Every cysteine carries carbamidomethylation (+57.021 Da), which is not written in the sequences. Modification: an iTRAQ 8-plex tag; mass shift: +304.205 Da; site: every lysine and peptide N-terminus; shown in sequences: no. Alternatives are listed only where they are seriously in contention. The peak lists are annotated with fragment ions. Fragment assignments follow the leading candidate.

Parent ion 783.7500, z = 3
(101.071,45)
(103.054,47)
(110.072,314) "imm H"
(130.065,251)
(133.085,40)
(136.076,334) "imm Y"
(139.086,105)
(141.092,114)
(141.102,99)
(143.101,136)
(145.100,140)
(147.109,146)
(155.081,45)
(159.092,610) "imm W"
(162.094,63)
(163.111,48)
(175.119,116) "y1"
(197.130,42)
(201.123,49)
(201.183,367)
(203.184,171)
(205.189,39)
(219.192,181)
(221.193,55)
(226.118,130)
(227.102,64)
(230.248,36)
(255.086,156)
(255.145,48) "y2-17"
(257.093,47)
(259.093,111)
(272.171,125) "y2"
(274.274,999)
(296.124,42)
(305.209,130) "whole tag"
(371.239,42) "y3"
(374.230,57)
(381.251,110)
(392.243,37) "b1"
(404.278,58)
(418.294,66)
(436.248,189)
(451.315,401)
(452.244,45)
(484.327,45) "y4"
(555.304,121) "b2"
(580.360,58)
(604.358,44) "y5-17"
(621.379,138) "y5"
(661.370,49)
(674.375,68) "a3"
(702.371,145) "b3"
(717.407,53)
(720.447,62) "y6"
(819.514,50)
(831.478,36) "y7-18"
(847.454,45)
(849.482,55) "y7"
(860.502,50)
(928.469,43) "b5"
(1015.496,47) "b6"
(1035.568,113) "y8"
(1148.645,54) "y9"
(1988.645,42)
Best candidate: SYFPESWLWEVHLVPR
ID confidence: 0.99
Bond coverage: 14 of 15
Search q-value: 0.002
Protein: Complement C5 (C5, P01031)
Location: 767-782
Taxon: Homo sapiens
Observed mass: 2348.228 Da
Order not fixed by the main ion series: P4-E5

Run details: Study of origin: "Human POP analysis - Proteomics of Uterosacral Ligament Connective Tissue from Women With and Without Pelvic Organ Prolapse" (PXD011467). Source species: Homo sapiens. The sample: material: uterosacral ligament connective tissue. Digest: trypsin. Run on Q Exactive.